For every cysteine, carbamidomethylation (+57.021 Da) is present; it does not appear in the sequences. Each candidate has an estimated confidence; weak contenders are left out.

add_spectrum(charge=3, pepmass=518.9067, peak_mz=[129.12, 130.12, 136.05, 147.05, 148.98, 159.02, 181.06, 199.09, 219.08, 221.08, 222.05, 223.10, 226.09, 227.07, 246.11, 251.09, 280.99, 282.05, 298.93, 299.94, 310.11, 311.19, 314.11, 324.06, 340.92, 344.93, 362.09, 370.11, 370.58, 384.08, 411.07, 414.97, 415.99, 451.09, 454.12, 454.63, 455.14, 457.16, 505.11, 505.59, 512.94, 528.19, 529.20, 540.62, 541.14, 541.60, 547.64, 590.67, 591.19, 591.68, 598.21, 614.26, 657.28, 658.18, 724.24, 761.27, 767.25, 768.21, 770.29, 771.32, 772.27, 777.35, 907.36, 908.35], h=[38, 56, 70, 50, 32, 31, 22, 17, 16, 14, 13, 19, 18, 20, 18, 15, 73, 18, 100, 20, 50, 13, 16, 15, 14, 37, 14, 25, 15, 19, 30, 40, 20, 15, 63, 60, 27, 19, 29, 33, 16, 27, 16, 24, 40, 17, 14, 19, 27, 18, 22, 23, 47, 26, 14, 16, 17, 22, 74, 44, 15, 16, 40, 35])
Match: QDMSWHLEAFYK
ID confidence: firm, 99%
Close rivals: none
PTMs: none
Calculated monoisotopic mass: 1553.6973 Da
Error: +0.6 ppm
Bonds covered: 8 of 11
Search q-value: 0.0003
Source protein: Carbohydrate-selective porin OprB (Tery_1234, Q116J0)
Residues: 589-600
Precursor neutral mass: 1553.698 Da
Order taken from the database: Q1-M3, S4-W5
Assigned peaks: {"770.29": "y6", "136.05": "Y immonium", "454.12": "y7++", "310.11": "y2", "147.05": "y1", "657.28": "y5", "771.32": "y6 isotope", "907.36": "y7", "129.12": "y1-H2O", "159.02": "W immonium", "505.11": "b8-H2O++", "528.19": "y4", "591.19": "y9++", "658.18": "y5 isotope", "540.62": "b9-H2O++", "614.26": "b10-H2O++", "384.08": "b6-H2O++", "457.16": "y3", "767.25": "b6-H2O", "512.94": "parent-H2O+++"}

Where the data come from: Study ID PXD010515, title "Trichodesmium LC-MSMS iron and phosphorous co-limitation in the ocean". Sample from Trichodesmium erythraeum IMS101. Experimental condition: strain: IMS101. The digesting enzyme was trypsin. The instrument in this experiment was Orbitrap Fusion. Fragment m/z values are accurate only to about 0.5.